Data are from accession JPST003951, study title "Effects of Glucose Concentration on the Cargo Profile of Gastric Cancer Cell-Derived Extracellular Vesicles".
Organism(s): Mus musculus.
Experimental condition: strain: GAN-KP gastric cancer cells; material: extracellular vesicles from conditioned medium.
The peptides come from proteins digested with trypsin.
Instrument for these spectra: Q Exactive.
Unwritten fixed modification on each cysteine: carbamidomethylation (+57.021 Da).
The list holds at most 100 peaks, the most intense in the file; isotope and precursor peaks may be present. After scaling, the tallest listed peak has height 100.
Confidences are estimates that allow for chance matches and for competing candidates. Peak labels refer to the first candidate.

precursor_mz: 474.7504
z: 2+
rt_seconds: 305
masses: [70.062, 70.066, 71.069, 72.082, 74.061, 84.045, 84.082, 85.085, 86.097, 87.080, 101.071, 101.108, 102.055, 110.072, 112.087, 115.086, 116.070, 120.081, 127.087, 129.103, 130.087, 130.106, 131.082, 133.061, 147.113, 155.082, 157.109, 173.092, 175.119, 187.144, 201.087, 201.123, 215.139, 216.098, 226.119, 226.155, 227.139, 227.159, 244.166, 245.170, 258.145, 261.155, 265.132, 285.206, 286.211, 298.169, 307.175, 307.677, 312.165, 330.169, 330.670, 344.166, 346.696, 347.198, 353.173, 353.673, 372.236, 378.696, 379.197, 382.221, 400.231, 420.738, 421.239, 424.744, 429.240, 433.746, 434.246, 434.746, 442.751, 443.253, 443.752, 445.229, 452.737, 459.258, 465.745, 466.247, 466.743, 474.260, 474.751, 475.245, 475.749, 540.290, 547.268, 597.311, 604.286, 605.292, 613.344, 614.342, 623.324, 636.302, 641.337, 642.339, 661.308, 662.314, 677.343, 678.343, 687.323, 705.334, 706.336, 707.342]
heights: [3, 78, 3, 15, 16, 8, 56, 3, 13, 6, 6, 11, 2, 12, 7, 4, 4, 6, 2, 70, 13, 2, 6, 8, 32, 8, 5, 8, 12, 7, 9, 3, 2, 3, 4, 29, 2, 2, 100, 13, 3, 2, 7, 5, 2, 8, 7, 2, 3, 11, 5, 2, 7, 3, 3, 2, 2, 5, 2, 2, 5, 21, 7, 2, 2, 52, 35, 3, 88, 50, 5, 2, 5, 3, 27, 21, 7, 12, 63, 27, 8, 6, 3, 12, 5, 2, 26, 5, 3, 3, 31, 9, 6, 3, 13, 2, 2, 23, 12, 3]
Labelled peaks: 147.113: y1 +K, 244.166: y2 +P, 636.302: y6, 400.231: b4, 547.268: b5 +M[Oxidation], 604.286: b6 +G, 705.334: b7 +T, 353.173: b7²⁺, 129.103: y1-H2O, 130.087: y1-NH3, 226.155: y2-H2O, 227.139: y2-NH3, 382.221: b4-H2O, 265.132: b5-H2O²⁺, 540.290: b6-CH4SO, 641.337: b7-CH4SO, 687.323: b7-H2O, 344.166: b7-H2O²⁺, 285.206: a3, 372.236: a4, 677.343: a7, 442.751: precursor-CH4SO²⁺, 465.745: precursor-H2O²⁺, 474.751: precursor²⁺, 70.066: immonium P, 72.082: immonium V, 74.061: immonium T, 84.082: immonium K-NH3, 101.108: immonium K, 112.087: immonium R-NH3, 71.069: immonium P M+1, 85.085: immonium K-NH3 M+1, 130.106: y1-H2O M+1, 227.159: y2-H2O M+1, 245.170: y2 M+1, 353.673: b7²⁺ M+1, 443.253: precursor-CH4SO²⁺ M+1, 443.752: precursor-CH4SO²⁺ M+2, 466.247: precursor-H2O²⁺ M+1, 605.292: b6 M+1, 642.339: b7-CH4SO M+1, 678.343: a7 M+1, 706.336: b7 M+1, 707.342: b7 M+2
Putative peptide: RGVSM[Oxidation]GTPK, 99%
Mods: oxidation on M5; Molecular formula: C38H69N13O13S; Monoisotopic mass: 947.4859 Da; Explained intensity: 66%; Bonds covered: 6 of 8; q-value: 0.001; Taxon: Mus musculus; Neutral mass: 947.486 Da